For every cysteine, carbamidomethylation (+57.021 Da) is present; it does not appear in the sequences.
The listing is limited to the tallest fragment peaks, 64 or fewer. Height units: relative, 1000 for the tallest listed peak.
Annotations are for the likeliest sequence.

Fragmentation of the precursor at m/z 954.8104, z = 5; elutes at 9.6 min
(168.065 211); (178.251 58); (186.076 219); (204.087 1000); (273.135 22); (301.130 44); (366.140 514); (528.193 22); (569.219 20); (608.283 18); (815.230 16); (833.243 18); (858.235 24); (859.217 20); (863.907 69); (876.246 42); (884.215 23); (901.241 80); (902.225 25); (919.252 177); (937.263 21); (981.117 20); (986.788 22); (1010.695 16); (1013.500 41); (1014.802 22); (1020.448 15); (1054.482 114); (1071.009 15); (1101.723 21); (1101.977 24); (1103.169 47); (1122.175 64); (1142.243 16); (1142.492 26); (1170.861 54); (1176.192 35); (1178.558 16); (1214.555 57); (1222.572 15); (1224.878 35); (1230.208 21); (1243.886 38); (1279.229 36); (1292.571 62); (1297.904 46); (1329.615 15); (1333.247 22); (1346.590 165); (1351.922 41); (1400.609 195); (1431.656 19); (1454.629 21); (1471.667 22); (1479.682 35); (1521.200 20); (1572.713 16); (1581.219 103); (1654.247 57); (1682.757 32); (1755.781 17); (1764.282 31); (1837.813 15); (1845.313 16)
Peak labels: 1020.448: y8; 1214.555: y10; 863.907: y14++; 1013.500: y17++; 1071.009: y18++; 1178.558: y20++; 301.130: b2; 1329.615: b12; 273.135: a2; 168.065: HexNAc-2H2O; 186.076: HexNAc-H2O; 204.087: HexNAc; 366.140: HexHexNAc; 528.193: Hex2HexNAc; 986.788: Y0+++; 1054.482: Y1+++; 1103.169: Y1+Fuc+++; 1122.175: Y2+++; 1170.861: Y2+Fuc+++; 1176.192: Y3+++; 1230.208: Y4+++; 1479.682: Y0++; 1581.219: Y1++; 1654.247: Y1+Fuc++; 1682.757: Y2++; 1755.781: Y2+Fuc++
Putative peptide: HYTN(HexNAc5Hex4Fuc1)SSQDVTVPCRVPPPPPCCHPR via the M+2 peak
Confidence in the match: fairly high, 90%
Also possible: n/a
Modified residues: an N-glycan of composition HexNAc5Hex4Fuc1 on N4; Monoisotopic mass: 4767.0144 Da; Explained intensity: 66%; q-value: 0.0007; Observed mass: 4769.016 Da (M+2 peak)

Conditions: The origin of the sample is Homo sapiens. Plasma IgG purified, heat-denatured, reduced (DTT), alkylated (IAA), trypsin-digested by filter-aided digestion without glycopeptide enrichment; nanoLC-MS/MS on Orbitrap Fusion Lumos with EThcD-sceHCD, EThcD or sceHCD fragmentation. Conditions of this sample: material: blood plasma IgG; clinical group: healthy control. Proteins were proteolysed with trypsin. MS/MS on Orbitrap Fusion Lumos, fragmentation by HCD.